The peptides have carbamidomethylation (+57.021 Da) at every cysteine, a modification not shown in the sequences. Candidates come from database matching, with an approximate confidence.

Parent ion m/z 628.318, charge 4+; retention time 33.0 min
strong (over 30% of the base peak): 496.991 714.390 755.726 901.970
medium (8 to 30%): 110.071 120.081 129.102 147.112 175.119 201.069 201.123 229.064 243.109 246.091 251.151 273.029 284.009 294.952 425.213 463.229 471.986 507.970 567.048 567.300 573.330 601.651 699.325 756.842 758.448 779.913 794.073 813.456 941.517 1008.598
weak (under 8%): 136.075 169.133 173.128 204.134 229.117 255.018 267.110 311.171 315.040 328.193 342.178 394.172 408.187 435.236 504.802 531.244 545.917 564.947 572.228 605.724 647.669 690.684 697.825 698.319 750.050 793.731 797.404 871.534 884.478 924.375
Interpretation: MNPVEHPFGGGNHQHIGKPSTIR [90%]
Modified residues: none; Molecular formula: C109H168N36O31S; Cleavages seen: 9 of 22; Precursor neutral mass: 2509.243 Da
Assigned peaks:
- 110.071: immonium H
- 120.081: immonium F
- 175.119: y1
- 201.123: internal-VE-CO
- 229.064: b2-NH3
- 229.117: internal-VE
- 246.091: b2
- 251.151: internal-HI
- 267.110: internal-EH
- 311.171: internal-NPV
- 463.229: internal-PVEH
- 504.802: y9^2
- 567.048: y21^4
- 567.300: y21^4+i
- 573.330: y5
- 601.651: y17^3
- 714.390: y13-NH3^2
- 755.726: y21^3
- 758.448: y7
- 779.913: y15^2
- 793.731: y22^3
- 871.534: y8
- 901.970: y17^2
- 1008.598: y9

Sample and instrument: Origin (species): Homo sapiens. How were the ions fragmented? By HCD.